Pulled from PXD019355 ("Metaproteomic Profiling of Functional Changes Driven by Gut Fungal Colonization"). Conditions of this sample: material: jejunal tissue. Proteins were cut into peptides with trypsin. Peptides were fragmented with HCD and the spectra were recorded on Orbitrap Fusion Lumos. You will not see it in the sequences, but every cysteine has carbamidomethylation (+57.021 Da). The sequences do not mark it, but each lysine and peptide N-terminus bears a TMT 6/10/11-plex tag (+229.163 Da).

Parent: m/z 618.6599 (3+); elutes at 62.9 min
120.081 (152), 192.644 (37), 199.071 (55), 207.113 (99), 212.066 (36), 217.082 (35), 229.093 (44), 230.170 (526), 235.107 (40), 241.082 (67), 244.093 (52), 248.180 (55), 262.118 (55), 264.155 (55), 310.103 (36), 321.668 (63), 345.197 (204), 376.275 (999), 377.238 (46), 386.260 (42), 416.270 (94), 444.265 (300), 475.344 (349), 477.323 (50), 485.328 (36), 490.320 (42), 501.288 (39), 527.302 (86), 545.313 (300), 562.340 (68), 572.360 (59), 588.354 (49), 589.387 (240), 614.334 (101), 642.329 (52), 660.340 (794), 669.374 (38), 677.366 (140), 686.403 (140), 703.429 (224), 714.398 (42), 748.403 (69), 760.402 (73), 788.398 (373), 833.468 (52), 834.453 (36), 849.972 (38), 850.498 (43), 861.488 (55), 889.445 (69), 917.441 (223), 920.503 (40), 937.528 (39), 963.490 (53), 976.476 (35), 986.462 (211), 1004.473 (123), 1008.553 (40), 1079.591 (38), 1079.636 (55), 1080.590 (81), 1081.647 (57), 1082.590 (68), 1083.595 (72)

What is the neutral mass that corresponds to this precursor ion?
M = (m/z − 1.00728) × 3 = 1852.958 Da.

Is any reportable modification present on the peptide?
Nope.

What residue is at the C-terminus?
That is lysine (K).

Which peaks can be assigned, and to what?
376.28 (y1 +K), 475.34 (y2 +V), 589.39 (y3 +N), 703.43 (y4 +N), 850.50 (y5 +F), 937.53 (y6 +S), 345.20 (b1 +D), 444.27 (b2 +V), 545.31 (b3 +T), 660.34 (b4 +D), 788.40 (b5 +Q), 917.44 (b6 +E), 1004.47 (b7 +S), 572.36 (y3-17), 686.40 (y4-17), 833.47 (y5-17), 920.50 (y6-17), 527.30 (b3-18), 642.33 (b4-18), 986.46 (b7-18), 416.27 (a2), 760.40 (a5), 889.45 (a6), 976.48 (a7), 199.07 (TD-18 internal), 207.11 (SF-28 internal), 217.08 (TD internal), 229.09 (NN internal), 235.11 (SF internal), 244.09 (DQ internal), 262.12 (FN internal), 120.08 (Imm-F), 230.17 (intact tag)

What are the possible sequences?
DVTDQESFNNVK, high

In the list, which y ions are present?
y1, y2, y3, y4, y5 and y6.